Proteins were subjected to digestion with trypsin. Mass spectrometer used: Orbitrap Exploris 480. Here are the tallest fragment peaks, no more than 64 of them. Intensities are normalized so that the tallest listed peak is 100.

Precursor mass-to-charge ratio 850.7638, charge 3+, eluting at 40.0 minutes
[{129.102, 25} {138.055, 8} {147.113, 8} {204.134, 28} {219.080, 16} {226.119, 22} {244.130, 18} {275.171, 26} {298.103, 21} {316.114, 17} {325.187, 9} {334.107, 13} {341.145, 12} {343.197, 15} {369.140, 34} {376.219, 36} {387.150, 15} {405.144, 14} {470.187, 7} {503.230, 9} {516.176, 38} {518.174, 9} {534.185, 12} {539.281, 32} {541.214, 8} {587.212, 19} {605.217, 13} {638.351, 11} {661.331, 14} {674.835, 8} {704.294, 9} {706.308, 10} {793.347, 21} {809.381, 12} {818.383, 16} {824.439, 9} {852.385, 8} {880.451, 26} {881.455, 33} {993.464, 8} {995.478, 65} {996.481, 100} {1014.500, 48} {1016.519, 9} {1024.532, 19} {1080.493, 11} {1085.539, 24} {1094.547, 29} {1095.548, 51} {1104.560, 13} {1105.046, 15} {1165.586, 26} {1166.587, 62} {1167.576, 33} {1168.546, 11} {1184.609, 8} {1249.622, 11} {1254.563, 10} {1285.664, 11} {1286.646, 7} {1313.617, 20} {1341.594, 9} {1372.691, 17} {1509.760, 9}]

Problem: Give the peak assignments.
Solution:
661.33,y5+
1014.50,y8+
1085.54,y9+
1184.61,y10+
1285.66,y11+
1372.69,y12+
1509.76,y13+
1024.53,y19++
1104.56,y20++
244.13,b2+
343.20,b3+
503.23,b4+
881.46,b17++
996.48,y8-H2O+
1166.59,y10-H2O+
1167.58,y10-NH3+
1095.55,y20-H2O++
226.12,b2-H2O+
325.19,b3-H2O+
674.84,b13-H2O++

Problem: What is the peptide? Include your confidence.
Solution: DKVC(+57.02)PAVVTAHSTVAPQQPEYPR (prob. 99%)
Probable second peptide in the scan: EADAM(+15.99)AVDGGQVYTAGK (2+, m/z 849.88): y1+ 147.11, y2+ 204.13, y3+ 275.17, b3+ 316.11, y4+ 376.22, b4+ 387.15, b5+ 534.19, y5+ 539.28, y6+ 638.35, b7+ 704.29, y9+ 880.45, y10+ 995.48, y11+ 1094.55, y12+ 1165.59